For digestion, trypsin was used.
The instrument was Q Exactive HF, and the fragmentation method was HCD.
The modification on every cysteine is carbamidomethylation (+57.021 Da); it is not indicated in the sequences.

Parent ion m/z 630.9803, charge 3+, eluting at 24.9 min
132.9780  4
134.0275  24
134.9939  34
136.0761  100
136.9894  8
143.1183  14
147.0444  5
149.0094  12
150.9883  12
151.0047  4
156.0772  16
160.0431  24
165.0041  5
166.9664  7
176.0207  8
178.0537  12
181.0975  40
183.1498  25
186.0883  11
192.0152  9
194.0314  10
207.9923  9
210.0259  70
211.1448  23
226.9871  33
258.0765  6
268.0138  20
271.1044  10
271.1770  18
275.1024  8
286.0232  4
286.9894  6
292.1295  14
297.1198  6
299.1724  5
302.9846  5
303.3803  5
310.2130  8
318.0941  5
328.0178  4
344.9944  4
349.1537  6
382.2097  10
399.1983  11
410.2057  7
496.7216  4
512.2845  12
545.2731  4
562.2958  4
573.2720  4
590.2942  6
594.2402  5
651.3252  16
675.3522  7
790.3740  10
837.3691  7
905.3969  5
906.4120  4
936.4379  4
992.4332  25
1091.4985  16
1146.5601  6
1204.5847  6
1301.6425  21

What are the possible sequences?
YQGAGIPLVSDDYLKDH
Confidence in the match: 99%

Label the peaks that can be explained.
y1 156.0772; y2 271.1044; y3 399.1983; y4 512.2845; y5 675.3522; y6 790.3740; y7 905.3969; y8 992.4332; y8^2 496.7216; y9 1091.4985; y10 1204.5847; y11 1301.6425; y11^2 651.3252; b2 292.1295; b3 349.1537; b6 590.2942; b2-NH3 275.1024; b6-NH3 573.2720; a6 562.2958; GAG internal 186.0883; GAGI internal 299.1724; PLV internal 310.2130; SDD internal 318.0941; immonium Y 136.0761

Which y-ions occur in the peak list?
y1, y2, y3, y4, y5, y6, y7, y8, y9, y10 and y11.